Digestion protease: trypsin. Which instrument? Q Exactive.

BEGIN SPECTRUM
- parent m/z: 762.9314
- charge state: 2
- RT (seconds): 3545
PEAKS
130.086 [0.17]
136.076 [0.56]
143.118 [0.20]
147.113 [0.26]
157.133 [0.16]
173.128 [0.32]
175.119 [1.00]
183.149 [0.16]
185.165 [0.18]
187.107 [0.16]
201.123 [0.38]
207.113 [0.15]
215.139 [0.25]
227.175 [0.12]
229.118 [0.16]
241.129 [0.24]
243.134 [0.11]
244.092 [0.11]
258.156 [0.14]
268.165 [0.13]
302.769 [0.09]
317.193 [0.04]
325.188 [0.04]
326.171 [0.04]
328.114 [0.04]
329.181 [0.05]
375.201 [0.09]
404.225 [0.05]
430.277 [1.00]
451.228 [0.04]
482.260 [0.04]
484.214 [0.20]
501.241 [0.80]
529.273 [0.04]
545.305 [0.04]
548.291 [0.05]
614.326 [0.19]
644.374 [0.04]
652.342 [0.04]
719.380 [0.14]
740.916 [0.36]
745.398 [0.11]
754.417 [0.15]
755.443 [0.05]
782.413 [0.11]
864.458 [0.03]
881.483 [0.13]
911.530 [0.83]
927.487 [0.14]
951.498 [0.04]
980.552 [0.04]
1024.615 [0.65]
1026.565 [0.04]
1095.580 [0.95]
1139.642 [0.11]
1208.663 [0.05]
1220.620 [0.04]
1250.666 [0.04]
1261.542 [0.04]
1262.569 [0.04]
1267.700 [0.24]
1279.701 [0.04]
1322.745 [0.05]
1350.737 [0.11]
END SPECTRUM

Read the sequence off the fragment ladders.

Precursor neutral mass is 1523.848 Da (m/z 762.9314, charge state 2+).

Beginning at water plus a proton (19.018), read the y ions from the C-terminus:
y1 175.119: +156.101 = R
y3 317.193: +142.074 = a gap consistent with A + A
y4 430.277: +113.084 = L/I
y5 545.305: +115.028 = D
y6 644.374: +99.069 = V
y ion 911.530: +267.156 = a stretch that the mass alone does not identify
y ion 1024.615: +113.085 = L/I
y ion 1139.642: +115.027 = D
y ion 1267.700: +128.058 = Q
Step from the final y ion to the whole peptide (MH+): 257.16 = maybe E + K, or R + T; order not shown

b ladder as read from the N-terminus, with a proton (1.007) as the base:
b2 258.156: +257.149 = maybe E + K, or R + T; order not shown
b4 501.241: +243.085 = maybe D + Q, or E + N, or G + W; order not shown
b5 614.326: +113.085 = L/I
b7 782.413: +168.087 = maybe A + P; order not shown
b8 881.483: +99.070 = V
b9 980.552: +99.069 = V
b10 1095.580: +115.028 = D
b11 1208.663: +113.083 = L/I
b12 1279.701: +71.038 = A
b13 1350.737: +71.036 = A
Final b -> MH+ less water: 156.11 = R

Combined: <257.149>QDL<168.087>VVDLAAR. These steps give only the mass of each gap. L = Leu or Ile.

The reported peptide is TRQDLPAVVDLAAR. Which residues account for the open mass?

Gap 257.149 -> TR (257.149)
Gap 168.087 -> PA (168.090)
Its calculated mass is 1523.842 Da, and the precursor gives 1523.848.

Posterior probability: 99%
Annotation: 175.119 y1; 201.123 int(DL-CO); 229.118 int(DL); 241.129 b2-NH3; 244.092 int(QD); 258.156 b2; 268.165 int(PAV); 317.193 y3; 326.171 int(DLP); 430.277 y4; 482.260 int(PAVVD); 484.214 b4-NH3; 501.241 b4; 545.305 y5; 548.291 b10++; 614.326 b5; 644.374 y6; 754.417 parent-NH3++; 782.413 b7; 864.458 b8-NH3; 881.483 b8; 911.530 y9; 980.552 b9; 1024.615 y10; 1095.580 b10; 1139.642 y11; 1208.663 b11; 1250.666 y12-NH3; 1267.700 y12; 1279.701 b12; 1322.745 a13; 1350.737 b13